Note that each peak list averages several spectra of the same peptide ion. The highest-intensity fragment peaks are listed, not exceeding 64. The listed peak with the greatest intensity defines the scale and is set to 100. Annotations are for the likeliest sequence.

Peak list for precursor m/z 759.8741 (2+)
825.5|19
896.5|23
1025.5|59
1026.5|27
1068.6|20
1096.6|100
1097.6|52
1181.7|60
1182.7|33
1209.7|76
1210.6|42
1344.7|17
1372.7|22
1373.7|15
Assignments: b_6 (825.5), b_7 (896.5), b_8 (1025.5), b_8 13C (1026.5), a_9 (1068.6), b_9 (1096.6), b_9 13C (1097.6), b_10 (1209.7), b_10 13C (1210.6), a_11 (1344.7), b_11 (1372.7), b_11 13C (1373.7)
Sequence: DRFVFC[Carbamidomethyl]AEAIYK, probability 99%
Formula: C70H103N17O19S
Theoretical neutral mass: 1517.7337 Da
Share of listed intensity explained: 84%
From protein: Ribulose bisphosphate carboxylase large chain (rbcL, P00874)
Location: 216-227
Species: Zea mays
Stretches of unproven order: D1-C6

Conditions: Taxon: Zea mays. Fragmentation type: HCD. The fragment scans are low resolution (about ±0.5 m/z).